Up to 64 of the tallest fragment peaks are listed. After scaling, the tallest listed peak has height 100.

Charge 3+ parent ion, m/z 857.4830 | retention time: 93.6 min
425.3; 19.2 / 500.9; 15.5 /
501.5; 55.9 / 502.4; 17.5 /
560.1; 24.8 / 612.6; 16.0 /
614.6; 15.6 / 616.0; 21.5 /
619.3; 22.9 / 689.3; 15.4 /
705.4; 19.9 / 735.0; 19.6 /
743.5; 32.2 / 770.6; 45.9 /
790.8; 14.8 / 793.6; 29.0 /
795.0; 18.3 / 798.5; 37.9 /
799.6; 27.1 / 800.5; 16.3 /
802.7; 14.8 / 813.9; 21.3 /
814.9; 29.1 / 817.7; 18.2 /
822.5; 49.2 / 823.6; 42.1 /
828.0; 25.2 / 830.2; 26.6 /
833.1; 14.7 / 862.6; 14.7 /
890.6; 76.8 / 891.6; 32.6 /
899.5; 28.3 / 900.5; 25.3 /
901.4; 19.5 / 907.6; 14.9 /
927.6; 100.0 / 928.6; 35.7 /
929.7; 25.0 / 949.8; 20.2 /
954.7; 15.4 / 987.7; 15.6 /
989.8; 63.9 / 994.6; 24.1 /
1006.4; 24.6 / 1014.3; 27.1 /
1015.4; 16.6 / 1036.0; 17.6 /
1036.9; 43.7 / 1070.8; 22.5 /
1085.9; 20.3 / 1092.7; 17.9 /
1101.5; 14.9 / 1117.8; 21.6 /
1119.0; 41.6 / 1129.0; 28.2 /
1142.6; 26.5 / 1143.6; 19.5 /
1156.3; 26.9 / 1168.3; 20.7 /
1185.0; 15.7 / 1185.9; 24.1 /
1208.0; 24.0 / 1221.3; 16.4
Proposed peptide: ISGLIYEETRGVLKVFLENVIR, carrying a sodium ion in place of a proton (+21.982 Da) at an undetermined site
Certainty: strong
Also possible: n/a
Source protein: Histone H4 (JEQ12_000786, A0A836CVN3)
Neutral mass: 2569.427 Da
Fragment assignments: 501.5 [y4]; 502.4 [y4 isotope]; 616.0 [y10++]; 743.5 [y6]; 798.5 [b7]; 822.5 [y14++]; 890.6 [y7]; 891.6 [y7 isotope]; 899.5 [a8]; 927.6 [b8]; 928.6 [b8 isotope]; 989.8 [y8]; 1092.7 [b19++]; 1117.8 [y9]; 1142.6 [b20++]; 1185.9 [y20++]

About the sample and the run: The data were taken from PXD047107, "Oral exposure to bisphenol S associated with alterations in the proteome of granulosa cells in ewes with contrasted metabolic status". Species sampled: Ovis aries. Sample conditions: strain: Ile-de-France; material: granulosa cells from preovulatory follicles; fraction: gel band 4. The peptides result from digestion with trypsin. The experiment used LTQ Orbitrap Velos as its mass spectrometer. Expect fragment mass errors of up to 0.5 m/z.